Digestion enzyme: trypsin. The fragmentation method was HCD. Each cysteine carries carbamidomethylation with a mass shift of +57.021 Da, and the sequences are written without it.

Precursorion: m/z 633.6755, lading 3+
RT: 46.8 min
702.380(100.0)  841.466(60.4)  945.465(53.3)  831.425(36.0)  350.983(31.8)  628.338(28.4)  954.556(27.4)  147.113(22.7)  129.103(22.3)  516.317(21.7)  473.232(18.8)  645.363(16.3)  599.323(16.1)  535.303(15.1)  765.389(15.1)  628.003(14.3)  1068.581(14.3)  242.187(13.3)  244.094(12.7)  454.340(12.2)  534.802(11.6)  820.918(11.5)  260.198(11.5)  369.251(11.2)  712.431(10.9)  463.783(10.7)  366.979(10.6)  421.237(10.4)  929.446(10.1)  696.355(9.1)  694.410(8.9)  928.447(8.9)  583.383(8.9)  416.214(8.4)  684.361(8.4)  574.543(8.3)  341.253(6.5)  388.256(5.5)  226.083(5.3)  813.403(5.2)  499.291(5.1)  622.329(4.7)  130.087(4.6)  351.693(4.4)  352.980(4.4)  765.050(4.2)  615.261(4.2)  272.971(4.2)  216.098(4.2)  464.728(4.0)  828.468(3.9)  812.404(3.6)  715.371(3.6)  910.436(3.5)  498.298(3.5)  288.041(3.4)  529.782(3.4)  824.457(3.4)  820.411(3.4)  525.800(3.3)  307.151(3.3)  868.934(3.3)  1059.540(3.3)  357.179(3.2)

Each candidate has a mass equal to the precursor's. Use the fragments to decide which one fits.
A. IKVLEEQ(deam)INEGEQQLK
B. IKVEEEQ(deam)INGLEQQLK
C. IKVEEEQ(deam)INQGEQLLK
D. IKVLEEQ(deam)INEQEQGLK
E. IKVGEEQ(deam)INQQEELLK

A fits best. Ion types: b and y; matched: 23 for A, 9 for B, 6 for C, 21 for D and 6 for E.

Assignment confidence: secure, 99%
Peak labels: 702.380 -> y6; 841.466 -> b7; 945.465 -> y8; 831.425 -> y7; 628.338 -> y5-NH3; 954.556 -> b8; 147.113 -> y1; 129.103 -> y1-H2O; 516.317 -> y4; 473.232 -> y8²⁺; 645.363 -> y5; 599.323 -> b10²⁺; 535.303 -> b9²⁺ iso1; 628.003 -> parent-NH3³⁺; 242.187 -> b2; 244.094 -> int(NE); 454.340 -> b4; 534.802 -> b9²⁺; 260.198 -> y2; 712.431 -> b6; 421.237 -> b7²⁺; 929.446 -> y8-NH3 iso1; 694.410 -> b6-H2O; 928.447 -> y8-NH3; 583.383 -> b5; 416.214 -> y7²⁺; 684.361 -> y6-H2O; 341.253 -> b3; 388.256 -> y3; 226.083 -> int(NE-H2O); 813.403 -> y7-H2O; 499.291 -> y4-NH3; 130.087 -> y1-NH3; 351.693 -> y6²⁺; 216.098 -> int(NE-CO); 464.728 -> y8-NH3²⁺; 529.782 -> y9²⁺; 820.411 -> b14²⁺; 525.800 -> b9-H2O²⁺; 357.179 -> int(Q(deam)IN)